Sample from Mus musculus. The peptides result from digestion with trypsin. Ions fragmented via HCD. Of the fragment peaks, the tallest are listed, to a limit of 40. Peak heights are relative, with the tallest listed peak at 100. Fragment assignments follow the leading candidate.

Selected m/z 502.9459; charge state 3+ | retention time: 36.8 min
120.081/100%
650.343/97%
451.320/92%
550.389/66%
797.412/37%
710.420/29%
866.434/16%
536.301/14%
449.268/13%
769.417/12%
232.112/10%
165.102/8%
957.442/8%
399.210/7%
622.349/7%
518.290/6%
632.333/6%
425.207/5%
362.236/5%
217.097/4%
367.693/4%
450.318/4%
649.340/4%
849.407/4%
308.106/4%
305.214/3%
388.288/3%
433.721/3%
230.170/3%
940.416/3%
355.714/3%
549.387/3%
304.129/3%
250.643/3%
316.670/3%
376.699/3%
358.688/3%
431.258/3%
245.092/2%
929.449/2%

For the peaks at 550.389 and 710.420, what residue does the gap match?
The interval measures 160.031 and matches cysteine (C) with carbamidomethylation, residue mass 160.031.

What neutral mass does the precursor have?
Applying (m/z − 1.00728) × 3 yields 1505.816 Da.

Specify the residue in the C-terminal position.
K, that is, lysine.

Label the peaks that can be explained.
120.081 [F immonium], 650.343 [b4], 451.320 [y1], 550.389 [y2], 797.412 [b5], 710.420 [y3], 536.301 [b3], 449.268 [b2], 769.417 [a5], 957.442 [b6], 622.349 [a4], 518.290 [b3-H2O], 632.333 [b4-H2O], 362.236 [b1], 308.106 [internal FC(cam)], 305.214 [intact tag], 940.416 [b6-NH3], 355.714 [y3++], 431.258 [b2-H2O], 929.449 [a6]

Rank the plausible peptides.
(tmtpro)-GSSNFC(cam)VK(tmtpro)
Estimated confidence: 0.99

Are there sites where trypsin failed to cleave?
None.